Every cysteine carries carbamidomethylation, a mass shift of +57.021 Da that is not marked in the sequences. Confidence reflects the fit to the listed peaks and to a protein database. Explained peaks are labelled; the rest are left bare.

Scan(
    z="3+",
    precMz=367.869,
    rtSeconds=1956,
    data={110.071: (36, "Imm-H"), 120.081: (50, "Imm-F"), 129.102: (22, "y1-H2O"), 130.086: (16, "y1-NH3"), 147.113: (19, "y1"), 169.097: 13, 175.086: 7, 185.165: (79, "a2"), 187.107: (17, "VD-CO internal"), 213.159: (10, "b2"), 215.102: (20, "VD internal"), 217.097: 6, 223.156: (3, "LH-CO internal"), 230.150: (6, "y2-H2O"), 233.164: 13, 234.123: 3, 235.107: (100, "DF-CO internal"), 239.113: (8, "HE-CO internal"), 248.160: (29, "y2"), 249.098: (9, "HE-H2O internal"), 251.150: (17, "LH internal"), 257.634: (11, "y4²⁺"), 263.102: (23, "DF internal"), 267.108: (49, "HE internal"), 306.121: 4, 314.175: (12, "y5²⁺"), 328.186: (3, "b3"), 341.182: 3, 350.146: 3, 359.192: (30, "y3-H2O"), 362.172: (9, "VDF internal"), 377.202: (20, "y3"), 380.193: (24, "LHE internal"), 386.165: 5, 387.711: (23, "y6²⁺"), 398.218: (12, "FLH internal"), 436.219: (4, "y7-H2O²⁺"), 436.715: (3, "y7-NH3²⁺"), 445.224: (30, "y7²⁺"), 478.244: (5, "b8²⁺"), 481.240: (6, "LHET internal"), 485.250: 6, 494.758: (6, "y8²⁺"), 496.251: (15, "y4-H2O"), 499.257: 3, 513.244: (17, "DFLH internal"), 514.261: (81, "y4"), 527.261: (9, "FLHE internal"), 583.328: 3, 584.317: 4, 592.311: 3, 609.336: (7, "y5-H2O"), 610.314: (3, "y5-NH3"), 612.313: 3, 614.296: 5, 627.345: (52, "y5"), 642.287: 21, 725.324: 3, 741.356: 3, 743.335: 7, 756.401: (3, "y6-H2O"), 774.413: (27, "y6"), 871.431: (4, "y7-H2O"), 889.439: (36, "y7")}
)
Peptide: LVDFLHETK
Confidence in the match: high, 99%
PTMs: none
Chemical formula: C51H80N12O15
Calculated monoisotopic mass: 1100.5866 Da
Bond coverage: 8 of 8
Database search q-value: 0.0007
Precursor neutral mass: 1100.585 Da

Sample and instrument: Spectra from Orbitrap Fusion ETD, fragmentation method HCD. No biological sample was used; the peptides were synthesised.